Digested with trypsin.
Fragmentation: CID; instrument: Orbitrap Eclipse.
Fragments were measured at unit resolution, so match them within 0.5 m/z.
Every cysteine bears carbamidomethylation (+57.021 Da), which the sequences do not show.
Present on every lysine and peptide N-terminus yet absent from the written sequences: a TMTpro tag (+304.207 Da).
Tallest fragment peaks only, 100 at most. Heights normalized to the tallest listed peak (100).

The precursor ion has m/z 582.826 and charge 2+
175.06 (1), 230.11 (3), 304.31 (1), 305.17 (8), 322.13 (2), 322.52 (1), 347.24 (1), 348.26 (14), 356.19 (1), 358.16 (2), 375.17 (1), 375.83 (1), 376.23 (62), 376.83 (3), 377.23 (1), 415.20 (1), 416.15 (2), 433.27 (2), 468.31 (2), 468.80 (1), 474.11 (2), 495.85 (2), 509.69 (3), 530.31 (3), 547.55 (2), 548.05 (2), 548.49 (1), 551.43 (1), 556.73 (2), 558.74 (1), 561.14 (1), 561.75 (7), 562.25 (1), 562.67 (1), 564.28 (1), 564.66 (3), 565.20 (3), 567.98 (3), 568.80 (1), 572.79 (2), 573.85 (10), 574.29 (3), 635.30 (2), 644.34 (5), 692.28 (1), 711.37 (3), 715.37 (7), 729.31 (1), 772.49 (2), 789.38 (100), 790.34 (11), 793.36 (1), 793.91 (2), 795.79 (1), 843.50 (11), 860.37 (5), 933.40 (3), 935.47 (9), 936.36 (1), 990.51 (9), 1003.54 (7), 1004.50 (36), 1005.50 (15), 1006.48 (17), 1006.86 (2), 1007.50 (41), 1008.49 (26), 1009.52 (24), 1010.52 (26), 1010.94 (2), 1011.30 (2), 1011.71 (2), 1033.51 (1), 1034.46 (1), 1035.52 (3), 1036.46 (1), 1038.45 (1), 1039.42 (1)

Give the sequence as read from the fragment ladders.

Converting the precursor at m/z 582.826 (2+) to neutral mass gives 1163.637 Da.

Start at 1.007 (a proton) and follow the b series from the N-terminus:
b1 376.23: +375.22 = A with the terminal +304.21
b3 530.31: +154.08 = perhaps G + P (order unknown)
b ion 644.34: +114.03 = tentatively N, or G + G
b ion 715.37: +71.03 = A
b ion 843.50: +128.13 = Q
b ion 990.51: +147.01 = F
MH+ minus water minus the last b ion: 156.12 = R

Partial sequence: A[gap 154.08][gap 114.03]AQFR.

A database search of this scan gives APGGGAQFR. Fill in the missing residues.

154.08: PG, 154.074 by calculation
114.03: GG, 114.043 by calculation
Its calculated mass is 1163.637 Da, and the precursor gives 1163.637.

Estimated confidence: 99%
Matched peaks: 789.38 [y8]; 376.23 [b1]; 530.31 [b3]; 644.34 [b5]; 715.37 [b6]; 843.50 [b7]; 990.51 [b8]; 305.17 [y2-NH3]; 348.26 [a1]; 573.85 [precursor-H2O^2+]; 790.34 [y8 13C]